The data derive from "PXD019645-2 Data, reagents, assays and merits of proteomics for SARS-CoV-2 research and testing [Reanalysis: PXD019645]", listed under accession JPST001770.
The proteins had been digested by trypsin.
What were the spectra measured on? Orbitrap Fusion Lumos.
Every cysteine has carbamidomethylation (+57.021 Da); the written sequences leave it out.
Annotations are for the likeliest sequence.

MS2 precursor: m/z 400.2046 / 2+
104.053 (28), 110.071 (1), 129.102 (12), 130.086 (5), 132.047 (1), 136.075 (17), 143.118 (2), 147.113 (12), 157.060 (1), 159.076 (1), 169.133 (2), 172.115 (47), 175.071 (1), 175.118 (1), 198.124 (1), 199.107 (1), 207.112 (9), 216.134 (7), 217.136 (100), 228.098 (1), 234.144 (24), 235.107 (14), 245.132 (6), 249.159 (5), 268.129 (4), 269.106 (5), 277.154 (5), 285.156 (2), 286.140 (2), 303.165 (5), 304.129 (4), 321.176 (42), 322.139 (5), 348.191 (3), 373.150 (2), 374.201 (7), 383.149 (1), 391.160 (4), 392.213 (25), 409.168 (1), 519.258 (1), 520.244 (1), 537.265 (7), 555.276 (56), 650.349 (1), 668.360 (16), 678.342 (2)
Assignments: y1 at 147.113 | y2 at 234.144 | y3 at 321.176 | y4 at 392.213 | y5 at 555.276 | y6 at 668.360 | b2 at 245.132 | y1-H2O at 129.102 | y1-NH3 at 130.086 | y2-H2O at 216.134 | y3-H2O at 303.165 | y4-H2O at 374.201 | y5-H2O at 537.265 | y6-H2O at 650.349 | a2 at 217.136 | internal-SS-H2O at 157.060 | internal-AS at 159.076 | internal-SS at 175.071 | internal-YA-CO at 207.112 | internal-YA at 235.107 | internal-IY-CO at 249.159 | internal-IY at 277.154 | internal-YAS-H2O at 304.129 | internal-YAS at 322.139 | internal-IYA at 348.191 | internal-YASS at 409.168 | Imm-M at 104.053 | Imm-Y at 136.075
Leading candidate: MIYASSK
Assignment confidence: confident, 99%
PTMs: none
Molecular formula: C35H58N8O11S
Intensity explained: 83%
Backbone bonds with an ion: 6 of 6
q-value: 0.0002
Residues the ladder does not order: none